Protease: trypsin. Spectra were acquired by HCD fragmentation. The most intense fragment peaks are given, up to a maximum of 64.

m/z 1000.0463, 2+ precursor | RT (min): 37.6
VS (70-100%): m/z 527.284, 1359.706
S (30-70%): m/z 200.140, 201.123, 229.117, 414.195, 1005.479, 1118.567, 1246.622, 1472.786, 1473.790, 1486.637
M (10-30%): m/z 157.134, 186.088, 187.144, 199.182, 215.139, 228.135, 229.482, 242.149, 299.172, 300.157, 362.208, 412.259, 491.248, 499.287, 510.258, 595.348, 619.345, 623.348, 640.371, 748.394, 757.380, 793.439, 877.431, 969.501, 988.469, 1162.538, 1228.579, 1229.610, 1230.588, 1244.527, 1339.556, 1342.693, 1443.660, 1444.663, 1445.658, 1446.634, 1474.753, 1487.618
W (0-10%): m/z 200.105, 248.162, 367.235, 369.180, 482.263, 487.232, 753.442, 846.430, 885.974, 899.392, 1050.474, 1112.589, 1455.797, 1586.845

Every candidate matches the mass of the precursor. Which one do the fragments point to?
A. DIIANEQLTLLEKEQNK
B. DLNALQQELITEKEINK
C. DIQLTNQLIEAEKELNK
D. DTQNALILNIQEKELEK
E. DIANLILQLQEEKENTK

Answer: E
Matched b and y ions per candidate: 5 for A, 6 for B, 2 for C, 0 for D and 19 for E.

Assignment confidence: almost certain, 99%
Fragment ions:
ion	m/z
y2	248.162
y3	362.208
y4	491.248
y5	619.345
y6	748.394
y7	877.431
y8	1005.479
y9	1118.567
y10	1246.622
y11	1359.706
y12	1472.786
y13++	793.439
y15++	885.974
b2	229.117
b3	300.157
b4	414.195
b5	527.284
b6	640.371
b7	753.442
y8-NH3	988.469
y10-NH3	1229.610
y11-NH3	1342.693
y12-NH3	1455.797
b5-NH3	510.258
b6-NH3	623.348
a2	201.123
a5	499.287
AN internal	186.088
NL-CO internal	200.140
NL internal	228.135
LQ internal	242.149
IAN internal	299.172
y12 13C	1473.790